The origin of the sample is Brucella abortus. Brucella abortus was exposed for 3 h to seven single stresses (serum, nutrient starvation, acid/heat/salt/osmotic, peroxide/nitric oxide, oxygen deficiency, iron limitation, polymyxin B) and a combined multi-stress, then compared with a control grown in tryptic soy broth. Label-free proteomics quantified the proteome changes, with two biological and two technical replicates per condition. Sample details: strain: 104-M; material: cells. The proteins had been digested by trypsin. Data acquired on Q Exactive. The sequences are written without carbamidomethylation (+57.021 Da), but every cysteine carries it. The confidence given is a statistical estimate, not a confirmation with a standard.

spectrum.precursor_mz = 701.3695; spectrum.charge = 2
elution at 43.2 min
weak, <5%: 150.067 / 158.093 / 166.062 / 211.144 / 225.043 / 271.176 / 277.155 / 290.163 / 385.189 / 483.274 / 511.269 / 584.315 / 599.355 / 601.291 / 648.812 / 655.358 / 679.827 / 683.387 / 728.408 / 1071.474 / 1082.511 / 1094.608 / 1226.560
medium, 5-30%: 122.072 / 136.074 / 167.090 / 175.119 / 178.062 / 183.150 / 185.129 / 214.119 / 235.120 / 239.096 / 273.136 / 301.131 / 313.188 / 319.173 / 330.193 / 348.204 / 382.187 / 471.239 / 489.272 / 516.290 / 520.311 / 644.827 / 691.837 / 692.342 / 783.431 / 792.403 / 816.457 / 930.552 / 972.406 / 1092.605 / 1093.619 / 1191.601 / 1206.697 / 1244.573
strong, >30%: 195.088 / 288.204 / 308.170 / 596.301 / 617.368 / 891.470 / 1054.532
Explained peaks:
* 136.074 = imm(Y)
* 158.093 = y1-NH3
* 175.119 = y1
* 183.150 = a2
* 211.144 = b2
* 330.193 = b3-H2O
* 348.204 = b3
* 483.274 = a4
* 511.269 = b4
* 516.290 = y4
* 596.301 = y9++
* 644.827 = y10++
* 792.403 = y6
* 891.470 = y7
* 1054.532 = y8
* 1191.601 = y9
Top candidate: LPHYVFEQVNR, 99%
Modified residues: none; Precursor mass error: +3.1 ppm; Matched intensity: 33%; Cleavages seen: 7 of 10; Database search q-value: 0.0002; Source protein: Aminotransferase (BruAb1_1276, Q57CM1); Residues: 11-21; Order not fixed by the main ion series: F6-E7, Q8-N10
Further peaks fit a co-eluting peptide: GHIYIAQPPLYK/2 at m/z 700.39, with b2 195.088, b3 308.170, b4 471.239, y4 520.311, y5 617.368, b6 655.358, y9 1092.605